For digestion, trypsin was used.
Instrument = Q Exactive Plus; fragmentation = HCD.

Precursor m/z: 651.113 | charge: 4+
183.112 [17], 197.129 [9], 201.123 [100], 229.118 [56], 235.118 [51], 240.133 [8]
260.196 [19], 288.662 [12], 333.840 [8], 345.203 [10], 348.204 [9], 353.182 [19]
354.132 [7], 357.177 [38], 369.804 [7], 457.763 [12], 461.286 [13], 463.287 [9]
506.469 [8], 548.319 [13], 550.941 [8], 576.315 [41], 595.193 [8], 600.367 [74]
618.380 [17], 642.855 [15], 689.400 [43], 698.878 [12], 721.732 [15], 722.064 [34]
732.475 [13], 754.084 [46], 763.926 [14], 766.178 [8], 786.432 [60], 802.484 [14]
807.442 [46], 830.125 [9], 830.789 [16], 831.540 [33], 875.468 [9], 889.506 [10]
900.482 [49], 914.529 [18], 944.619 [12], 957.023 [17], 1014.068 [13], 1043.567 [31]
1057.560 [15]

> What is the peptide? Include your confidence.
IDLPHLLWSLEQIEKGEPSGVIK
Est. probability: 0.99

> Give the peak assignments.
201.123 (a2) | 600.367 (y6) | 786.432 (y8) | 229.118 (b2) | 235.118 (int PH) | 900.482 (y16++) | 754.084 (y20+++) | 807.442 (y15++) | 689.400 (b6) | 576.315 (b5) | 722.064 (y19+++ isotope) | 1043.567 (y10) | 260.196 (y2) | 914.529 (y9) | 957.023 (y17++) | 721.732 (y19+++) | 763.926 (y14++) | 802.484 (b7) | 461.286 (int LPHL) | 548.319 (a5) | 698.878 (y13-NH3++) | 288.662 (b5++) | 345.203 (b6++) | 830.125 (y22+++) | 348.204 (int LPH)

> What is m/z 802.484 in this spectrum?
The peak at m/z 802.484 belongs to b7, i.e. the first 7 residues (IDLPHLL), charge 1+.

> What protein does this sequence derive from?
Quinolinate synthase (nadA, Q9KWZ1, Bacillus subtilis), residues 326 to 348.

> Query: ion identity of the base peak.
m/z 201.123 is due to a2, that is, the first 2 residues (ID), charge 1+, minus CO.

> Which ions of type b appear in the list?
b2, b5, b6 and b7.